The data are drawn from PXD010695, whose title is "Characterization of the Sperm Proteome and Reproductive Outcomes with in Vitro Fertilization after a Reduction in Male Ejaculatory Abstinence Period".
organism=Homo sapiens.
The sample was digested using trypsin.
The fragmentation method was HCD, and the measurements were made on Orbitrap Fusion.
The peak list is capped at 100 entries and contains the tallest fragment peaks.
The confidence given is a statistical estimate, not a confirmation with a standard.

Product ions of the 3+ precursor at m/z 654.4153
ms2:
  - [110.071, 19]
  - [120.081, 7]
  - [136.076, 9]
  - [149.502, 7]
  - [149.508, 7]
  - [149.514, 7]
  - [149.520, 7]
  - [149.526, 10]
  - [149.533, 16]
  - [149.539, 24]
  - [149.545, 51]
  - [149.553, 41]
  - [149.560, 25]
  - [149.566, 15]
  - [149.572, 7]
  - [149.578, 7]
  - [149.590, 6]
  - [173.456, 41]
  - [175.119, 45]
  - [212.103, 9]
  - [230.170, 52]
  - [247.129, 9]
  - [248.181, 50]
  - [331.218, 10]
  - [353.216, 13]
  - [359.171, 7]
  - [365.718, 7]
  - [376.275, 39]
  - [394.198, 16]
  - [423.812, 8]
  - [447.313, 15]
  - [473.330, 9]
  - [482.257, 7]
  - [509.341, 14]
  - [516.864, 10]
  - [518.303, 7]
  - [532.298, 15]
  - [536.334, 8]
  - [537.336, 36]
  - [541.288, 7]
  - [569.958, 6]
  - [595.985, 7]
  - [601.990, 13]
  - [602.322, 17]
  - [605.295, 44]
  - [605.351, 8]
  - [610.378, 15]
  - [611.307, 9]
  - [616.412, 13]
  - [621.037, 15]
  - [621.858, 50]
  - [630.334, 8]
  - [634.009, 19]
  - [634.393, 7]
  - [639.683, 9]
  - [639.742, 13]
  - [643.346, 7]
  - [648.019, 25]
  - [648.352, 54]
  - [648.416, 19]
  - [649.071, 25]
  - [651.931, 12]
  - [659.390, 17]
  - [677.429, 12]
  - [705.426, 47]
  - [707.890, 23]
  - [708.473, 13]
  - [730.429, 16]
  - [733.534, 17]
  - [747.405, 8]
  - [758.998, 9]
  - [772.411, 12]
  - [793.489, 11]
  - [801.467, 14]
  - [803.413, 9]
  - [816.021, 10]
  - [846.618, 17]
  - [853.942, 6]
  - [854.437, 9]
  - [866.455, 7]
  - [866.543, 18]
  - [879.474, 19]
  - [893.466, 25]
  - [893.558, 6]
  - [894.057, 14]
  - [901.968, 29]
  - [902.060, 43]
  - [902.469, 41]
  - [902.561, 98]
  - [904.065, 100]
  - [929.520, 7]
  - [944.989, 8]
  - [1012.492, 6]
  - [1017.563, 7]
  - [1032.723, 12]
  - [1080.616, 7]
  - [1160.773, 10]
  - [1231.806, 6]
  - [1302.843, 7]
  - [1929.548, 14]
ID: [TMT6plex]-TNTLAAQSVIK[TMT6plex]K[TMT6plex]
Probability correct: 0.99
Modified residues: a TMT 6/10/11-plex tag on the N-terminus, a TMT 6/10/11-plex tag on K11 and a TMT 6/10/11-plex tag on K12 | Precursor mass error: -2.5 ppm | Share of listed intensity explained: 18% | Cleavages seen: 10 of 11 | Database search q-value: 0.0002 | Organism: Homo sapiens | Observed mass: 1960.224 Da | Residues the ladder does not order: S8-V9
Peak identities: 230.17 (whole tag), 376.28 (y1), 648.42 (parent-18^3), 659.39 (b4), 846.62 (y3), 733.53 (y2), 730.43 (b5), 801.47 (b6), 708.47 (y9^2), 616.41 (y7^2), 1032.72 (y5), 651.93 (y8^2), 793.49 (b11^2), 816.02 (y11^2), 331.22 (b1), 1160.77 (y6), 516.86 (y5^2), 759.00 (y10^2), 423.81 (y3^2), 1302.84 (y8), 929.52 (b7), 1231.81 (y7)